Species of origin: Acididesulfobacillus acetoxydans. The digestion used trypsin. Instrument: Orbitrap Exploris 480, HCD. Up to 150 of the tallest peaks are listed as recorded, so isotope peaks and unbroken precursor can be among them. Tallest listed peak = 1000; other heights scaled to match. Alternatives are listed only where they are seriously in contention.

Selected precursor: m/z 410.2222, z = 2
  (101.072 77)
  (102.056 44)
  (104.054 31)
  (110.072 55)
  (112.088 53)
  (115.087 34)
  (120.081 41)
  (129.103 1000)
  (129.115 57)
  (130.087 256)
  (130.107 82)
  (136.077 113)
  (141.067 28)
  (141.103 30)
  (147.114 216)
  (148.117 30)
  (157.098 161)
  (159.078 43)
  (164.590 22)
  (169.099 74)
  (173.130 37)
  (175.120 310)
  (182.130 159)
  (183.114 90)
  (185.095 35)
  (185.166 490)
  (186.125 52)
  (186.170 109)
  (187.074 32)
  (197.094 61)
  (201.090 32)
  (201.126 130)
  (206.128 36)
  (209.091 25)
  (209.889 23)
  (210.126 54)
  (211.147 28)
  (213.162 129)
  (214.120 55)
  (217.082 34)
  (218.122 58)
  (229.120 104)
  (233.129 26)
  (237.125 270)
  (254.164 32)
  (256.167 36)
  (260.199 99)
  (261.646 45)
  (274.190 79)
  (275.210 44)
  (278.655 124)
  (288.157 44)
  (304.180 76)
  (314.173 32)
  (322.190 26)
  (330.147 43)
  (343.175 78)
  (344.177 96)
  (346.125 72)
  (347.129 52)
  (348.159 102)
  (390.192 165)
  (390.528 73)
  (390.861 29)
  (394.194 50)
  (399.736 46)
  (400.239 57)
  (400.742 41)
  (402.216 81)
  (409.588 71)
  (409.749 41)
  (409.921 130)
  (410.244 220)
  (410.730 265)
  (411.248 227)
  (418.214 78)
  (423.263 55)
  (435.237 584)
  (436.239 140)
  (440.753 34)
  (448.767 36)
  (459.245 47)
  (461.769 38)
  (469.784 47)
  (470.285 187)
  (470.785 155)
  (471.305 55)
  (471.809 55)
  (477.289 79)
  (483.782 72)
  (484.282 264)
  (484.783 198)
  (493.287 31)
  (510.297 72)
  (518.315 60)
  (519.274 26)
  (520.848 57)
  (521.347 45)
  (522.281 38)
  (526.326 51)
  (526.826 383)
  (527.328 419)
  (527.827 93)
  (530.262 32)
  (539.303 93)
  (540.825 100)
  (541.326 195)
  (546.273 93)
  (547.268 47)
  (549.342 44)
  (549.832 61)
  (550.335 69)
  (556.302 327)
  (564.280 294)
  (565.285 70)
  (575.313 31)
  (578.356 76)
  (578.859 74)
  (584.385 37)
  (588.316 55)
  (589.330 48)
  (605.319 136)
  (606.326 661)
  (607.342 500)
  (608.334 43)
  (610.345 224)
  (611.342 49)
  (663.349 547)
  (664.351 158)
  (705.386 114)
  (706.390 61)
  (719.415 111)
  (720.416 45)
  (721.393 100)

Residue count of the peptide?
A total of 7 residues.

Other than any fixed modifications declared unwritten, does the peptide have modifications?
Nope.

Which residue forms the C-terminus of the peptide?
Arginine, symbol R.

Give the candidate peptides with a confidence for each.
GVVEPYR 0.85

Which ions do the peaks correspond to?
E immonium at 102.056, R-NH3 immonium at 112.088, a2 at 129.103, R immonium at 129.115, a2 13C at 130.107, Y immonium at 136.077, b2 at 157.098, y1 at 175.120, b3 at 256.167, y3-NH3 at 418.214, y3 at 435.237, y3 13C at 436.239, y4-H2O at 546.273, y4 at 564.280, y4 13C at 565.285, y5 at 663.349, y5 13C at 664.351

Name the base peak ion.
The peak at m/z 129.103 belongs to a2, i.e. the first 2 residues (GV), charge 1+, minus CO.

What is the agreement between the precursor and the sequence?
The theoretical value, m/z 410.2216, yields a relative error of +1.5 ppm.

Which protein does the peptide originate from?
tRNA uridine 5-carboxymethylaminomethyl modification enzyme MnmG (mnmG, A0A8S0XAH6), residues 427 to 433.

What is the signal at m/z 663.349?
m/z 663.349, ion y5, the last 5 residues (VEPYR), charge 1+.